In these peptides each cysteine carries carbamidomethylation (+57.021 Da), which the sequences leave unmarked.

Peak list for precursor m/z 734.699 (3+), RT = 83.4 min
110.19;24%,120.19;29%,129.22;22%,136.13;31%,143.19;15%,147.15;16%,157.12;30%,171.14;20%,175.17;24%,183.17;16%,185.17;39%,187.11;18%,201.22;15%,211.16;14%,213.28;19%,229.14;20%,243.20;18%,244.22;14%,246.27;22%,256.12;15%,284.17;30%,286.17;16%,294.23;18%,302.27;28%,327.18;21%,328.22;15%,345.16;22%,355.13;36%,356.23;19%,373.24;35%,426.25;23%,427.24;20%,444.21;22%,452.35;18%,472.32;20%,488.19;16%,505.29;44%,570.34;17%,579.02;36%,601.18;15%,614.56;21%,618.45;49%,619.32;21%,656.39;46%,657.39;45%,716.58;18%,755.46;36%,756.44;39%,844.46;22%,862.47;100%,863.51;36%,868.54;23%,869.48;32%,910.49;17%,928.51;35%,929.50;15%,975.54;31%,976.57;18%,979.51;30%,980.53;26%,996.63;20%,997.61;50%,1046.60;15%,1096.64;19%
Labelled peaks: y7 at 862.47, y5 at 618.45, y4 at 505.29, a2 at 185.17, b11++ at 579.02, y7 13C at 863.51, b9 at 928.51, y8 at 975.54, y1-H2O at 157.12, imm(F) at 120.19, y1 at 175.17, imm(H) at 110.19, y3 at 345.16, y2 at 246.27, y7-H2O at 844.46, y5 13C at 619.32, b12++ at 614.56, y2-NH3 at 229.14, b2 at 213.28, y8 13C at 976.57, b9-H2O at 910.49, y9 at 1046.60
Best match: IVGHFETSGLDALEDICVAR - 0.99
Calculated monoisotopic mass: 2201.0787 Da; Intensity explained: 41%; Backbone bonds with an ion: 10 of 19; Residues the ladder does not order: I1-V2, G3-G9, L10-D11, E14-D15

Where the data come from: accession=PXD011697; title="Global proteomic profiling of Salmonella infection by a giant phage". The sample: organism: Salmonella enterica serovar Typhimurium; material: cells; medium: M9CA medium with glucose. Proteins were digested with trypsin. Instrument used: Orbitrap Fusion Lumos. MS2 resolution: low (0.5 m/z tolerance).